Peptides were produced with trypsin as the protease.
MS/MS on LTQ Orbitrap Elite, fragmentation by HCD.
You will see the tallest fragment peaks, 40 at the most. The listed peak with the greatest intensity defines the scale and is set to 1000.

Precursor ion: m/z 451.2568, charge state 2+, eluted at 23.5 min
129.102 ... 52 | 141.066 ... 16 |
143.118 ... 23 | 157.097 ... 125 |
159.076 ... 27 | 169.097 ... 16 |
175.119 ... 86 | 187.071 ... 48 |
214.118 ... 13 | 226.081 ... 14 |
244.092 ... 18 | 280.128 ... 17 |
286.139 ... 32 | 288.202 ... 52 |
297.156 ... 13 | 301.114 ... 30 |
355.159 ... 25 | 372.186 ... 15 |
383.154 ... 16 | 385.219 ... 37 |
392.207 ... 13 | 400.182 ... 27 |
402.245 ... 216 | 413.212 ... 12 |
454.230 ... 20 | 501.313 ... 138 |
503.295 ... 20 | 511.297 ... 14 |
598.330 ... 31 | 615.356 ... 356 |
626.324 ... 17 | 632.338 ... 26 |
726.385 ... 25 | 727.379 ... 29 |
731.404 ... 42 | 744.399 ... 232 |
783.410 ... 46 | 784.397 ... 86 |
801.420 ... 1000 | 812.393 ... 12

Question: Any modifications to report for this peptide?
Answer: No, there is none to report.

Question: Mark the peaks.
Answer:
y(1) 175.119
y(2) 288.202
y(3) 402.245
y(4) 503.295
y(6) 731.404
b(3) 286.139
y(3)-NH3 385.219
a(2) 143.118

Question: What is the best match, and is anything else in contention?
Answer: GLDLTNLR
Match confidence: 99%

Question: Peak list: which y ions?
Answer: y1, y2, y3, y4 and y6.

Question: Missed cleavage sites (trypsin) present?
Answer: No, none.

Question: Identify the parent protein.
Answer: Extended synaptotagmin-3 (ESYT3, A0FGR9), residues 293 to 300.

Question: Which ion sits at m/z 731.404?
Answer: m/z 731.404 corresponds to y(6), i.e. the last 6 residues (DLTNLR), charge 1+.